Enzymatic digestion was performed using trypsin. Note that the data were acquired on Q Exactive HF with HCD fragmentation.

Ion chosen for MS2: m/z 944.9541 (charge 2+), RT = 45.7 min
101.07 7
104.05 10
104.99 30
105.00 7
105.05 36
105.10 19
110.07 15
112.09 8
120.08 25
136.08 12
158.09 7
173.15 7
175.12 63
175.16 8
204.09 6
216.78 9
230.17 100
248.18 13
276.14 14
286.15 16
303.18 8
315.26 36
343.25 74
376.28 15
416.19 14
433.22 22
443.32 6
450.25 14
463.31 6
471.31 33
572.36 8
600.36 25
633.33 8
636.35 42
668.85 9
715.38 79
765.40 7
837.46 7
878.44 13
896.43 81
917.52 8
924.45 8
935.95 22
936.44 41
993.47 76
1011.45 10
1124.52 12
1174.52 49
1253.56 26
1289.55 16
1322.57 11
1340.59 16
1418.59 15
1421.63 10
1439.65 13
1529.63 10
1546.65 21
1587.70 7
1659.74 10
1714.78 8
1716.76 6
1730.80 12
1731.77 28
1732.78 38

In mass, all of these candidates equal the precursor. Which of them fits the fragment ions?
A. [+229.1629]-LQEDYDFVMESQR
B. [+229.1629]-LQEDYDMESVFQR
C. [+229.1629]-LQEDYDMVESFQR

Chosen: B ([+229.1629]-LQEDYDMESVFQR).

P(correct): 99%
Ion assignments: 175.12 -> y_1+, 303.18 -> y_2+, 450.25 -> y_3+, 636.35 -> y_5+, 896.43 -> y_7+, 1011.45 -> y_8+, 1174.52 -> y_9+, 1289.55 -> y_10+, 1418.59 -> y_11+, 1546.65 -> y_12+, 343.25 -> b_1+, 471.31 -> b_2+, 600.36 -> b_3+, 715.38 -> b_4+, 878.44 -> b_5+, 993.47 -> b_6+, 1124.52 -> b_7+, 1253.56 -> b_8+, 1340.59 -> b_9+, 1439.65 -> b_10+, 1714.78 -> b_12+, 158.09 -> y_1-NH3+, 286.15 -> y_2-NH3+, 433.22 -> y_3-NH3+, 1529.63 -> y_12-NH3+, 1322.57 -> b_9-H2O+, 315.26 -> a_1+, 443.32 -> a_2+, 572.36 -> a_3+, 935.95 -> p-H2O++, 936.44 -> p-NH3++, 276.14 -> internal FQ, 101.07 -> Imm-Q, 104.05 -> Imm-M, 112.09 -> Imm-R-NH3, 120.08 -> Imm-F, 136.08 -> Imm-Y, 230.17 -> intact tag